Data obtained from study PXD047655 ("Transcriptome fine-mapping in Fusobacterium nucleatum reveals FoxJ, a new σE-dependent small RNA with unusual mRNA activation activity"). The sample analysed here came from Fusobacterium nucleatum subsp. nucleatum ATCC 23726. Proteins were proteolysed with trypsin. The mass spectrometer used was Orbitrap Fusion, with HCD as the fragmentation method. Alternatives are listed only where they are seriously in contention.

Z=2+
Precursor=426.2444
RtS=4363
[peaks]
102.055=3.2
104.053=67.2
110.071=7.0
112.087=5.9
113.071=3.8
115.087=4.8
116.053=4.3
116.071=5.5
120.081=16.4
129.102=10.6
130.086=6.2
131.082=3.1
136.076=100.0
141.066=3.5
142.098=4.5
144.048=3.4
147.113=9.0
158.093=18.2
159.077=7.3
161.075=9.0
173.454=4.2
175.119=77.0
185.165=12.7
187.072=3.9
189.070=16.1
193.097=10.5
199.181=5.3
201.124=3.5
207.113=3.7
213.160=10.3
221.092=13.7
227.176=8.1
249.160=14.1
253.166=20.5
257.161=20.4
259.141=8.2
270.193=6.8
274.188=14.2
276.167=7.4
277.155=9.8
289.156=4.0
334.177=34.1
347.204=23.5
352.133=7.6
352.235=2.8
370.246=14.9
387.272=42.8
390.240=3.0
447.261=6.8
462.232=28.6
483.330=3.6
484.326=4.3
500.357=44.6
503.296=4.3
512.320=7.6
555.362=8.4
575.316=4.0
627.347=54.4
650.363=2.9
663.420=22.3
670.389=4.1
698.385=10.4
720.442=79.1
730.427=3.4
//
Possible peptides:
1. MGYILVR (99%)
Mods: none; Calculated monoisotopic mass: 850.4735 Da; Explained intensity: 68%; From protein: DUF374 domain-containing protein (HMPREF0397_1748, D5REW3); Location: 83-89; Protein's organism: Fusobacterium nucleatum; Measured neutral mass: 850.474 Da
Fragment ions: 104.053 is imm(M); 112.087 is imm(R-NH3); 136.076 is imm(Y); 158.093 is y1-NH3; 161.075 is a2; 175.119 is y1; 185.165 is LV-CO internal; 189.070 is b2; 193.097 is GY-CO internal; 199.181 is IL-CO internal; 213.160 is LV internal; 221.092 is GY internal; 227.176 is IL internal; 249.160 is YI-CO internal; 257.161 is y2-NH3; 274.188 is y2; 277.155 is YI internal; 334.177 is GYI internal; 352.133 is b3; 370.246 is y3-NH3; 387.272 is y3; 390.240 is YIL internal; 447.261 is GYIL internal; 483.330 is y4-NH3; 500.357 is y4; 663.420 is y5; 720.442 is y6